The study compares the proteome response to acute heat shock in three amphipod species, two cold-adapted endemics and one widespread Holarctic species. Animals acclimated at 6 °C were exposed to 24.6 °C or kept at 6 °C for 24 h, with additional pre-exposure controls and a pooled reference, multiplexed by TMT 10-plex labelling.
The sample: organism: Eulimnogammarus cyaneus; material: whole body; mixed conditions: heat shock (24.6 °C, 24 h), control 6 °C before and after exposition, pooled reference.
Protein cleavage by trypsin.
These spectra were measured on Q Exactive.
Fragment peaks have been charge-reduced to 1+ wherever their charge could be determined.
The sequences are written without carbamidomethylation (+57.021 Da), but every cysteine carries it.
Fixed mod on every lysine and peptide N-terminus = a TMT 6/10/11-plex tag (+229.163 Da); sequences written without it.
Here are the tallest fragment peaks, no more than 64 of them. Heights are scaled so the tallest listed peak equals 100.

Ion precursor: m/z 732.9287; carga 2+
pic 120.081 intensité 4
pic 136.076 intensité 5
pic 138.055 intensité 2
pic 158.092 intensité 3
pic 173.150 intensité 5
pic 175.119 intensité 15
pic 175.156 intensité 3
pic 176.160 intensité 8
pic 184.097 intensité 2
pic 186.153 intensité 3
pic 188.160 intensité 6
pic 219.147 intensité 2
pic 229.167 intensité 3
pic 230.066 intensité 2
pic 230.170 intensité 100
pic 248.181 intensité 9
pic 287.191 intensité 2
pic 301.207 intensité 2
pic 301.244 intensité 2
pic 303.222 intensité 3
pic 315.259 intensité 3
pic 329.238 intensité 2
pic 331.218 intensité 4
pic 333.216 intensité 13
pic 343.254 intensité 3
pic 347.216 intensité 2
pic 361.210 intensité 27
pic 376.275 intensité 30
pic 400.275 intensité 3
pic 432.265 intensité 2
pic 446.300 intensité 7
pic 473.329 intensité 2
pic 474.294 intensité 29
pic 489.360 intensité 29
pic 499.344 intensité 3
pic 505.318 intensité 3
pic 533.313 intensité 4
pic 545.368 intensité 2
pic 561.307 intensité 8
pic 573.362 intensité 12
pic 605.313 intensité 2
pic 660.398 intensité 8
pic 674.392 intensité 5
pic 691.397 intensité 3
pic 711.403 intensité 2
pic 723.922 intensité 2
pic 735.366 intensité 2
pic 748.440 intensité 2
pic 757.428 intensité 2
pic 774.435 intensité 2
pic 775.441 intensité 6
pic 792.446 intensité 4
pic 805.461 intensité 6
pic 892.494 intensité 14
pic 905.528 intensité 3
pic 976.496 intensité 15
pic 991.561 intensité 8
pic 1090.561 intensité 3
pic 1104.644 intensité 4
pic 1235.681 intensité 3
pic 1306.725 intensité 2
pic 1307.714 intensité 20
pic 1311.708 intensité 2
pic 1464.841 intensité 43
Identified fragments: 230.170 [whole tag], 333.216 [a(1)], 361.210 [b(1)], 376.275 [y(1)], 446.300 [a(2)], 474.294 [b(2)], 489.360 [y(2)], 545.368 [a(3)], 573.362 [b(3)], 660.398 [b(4)], 723.922 [parent-H2O 2+], 748.440 [y(5)], 805.461 [y(6)], 892.494 [y(7)], 976.496 [b(8)], 991.561 [y(8)], 1104.644 [y(9)], 1464.841 [parent]
Sequences that fit:
#1 MLVSGSGDLK (0.99)
Monoisotopic mass: 1463.8423 Da | Error: +0.3 ppm | Neutral mass: 1463.843 Da | Order not shown by the fragments: S6-D8